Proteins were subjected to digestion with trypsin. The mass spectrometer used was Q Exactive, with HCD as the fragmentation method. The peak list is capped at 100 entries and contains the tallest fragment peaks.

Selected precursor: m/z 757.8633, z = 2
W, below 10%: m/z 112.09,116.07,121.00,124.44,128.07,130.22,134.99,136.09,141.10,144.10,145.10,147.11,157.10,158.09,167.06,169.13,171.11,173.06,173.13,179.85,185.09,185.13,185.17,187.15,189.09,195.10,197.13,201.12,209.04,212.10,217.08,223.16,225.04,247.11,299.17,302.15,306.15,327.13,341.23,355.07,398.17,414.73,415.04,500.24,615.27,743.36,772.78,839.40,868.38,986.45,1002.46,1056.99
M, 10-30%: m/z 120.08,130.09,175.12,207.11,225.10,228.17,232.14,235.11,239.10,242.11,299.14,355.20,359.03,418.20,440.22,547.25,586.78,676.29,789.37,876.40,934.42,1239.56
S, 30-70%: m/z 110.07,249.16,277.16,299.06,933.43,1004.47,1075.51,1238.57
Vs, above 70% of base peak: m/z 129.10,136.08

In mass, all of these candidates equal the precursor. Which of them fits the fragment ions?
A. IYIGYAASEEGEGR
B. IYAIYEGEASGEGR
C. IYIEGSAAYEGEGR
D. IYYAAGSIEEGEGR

Option D.

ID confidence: 99%
Annotation:
  112.09 imm. R-NH3
  136.08 imm. Y
  158.09 y1-NH3
  173.13 internal SI-CO
  175.12 y1
  201.12 internal SI
  207.11 internal YA-CO
  232.14 y2
  235.11 internal YA
  249.16 a2
  277.16 b2
  299.14 internal YY-CO
  306.15 internal YAA
  327.13 internal YY
  398.17 internal YYA
  418.20 y4
  440.22 b3
  547.25 y5
  676.29 y6
  789.37 y7
  933.43 y9
  986.45 y10-H2O
  1004.47 y10
  1075.51 y11
  1238.57 y12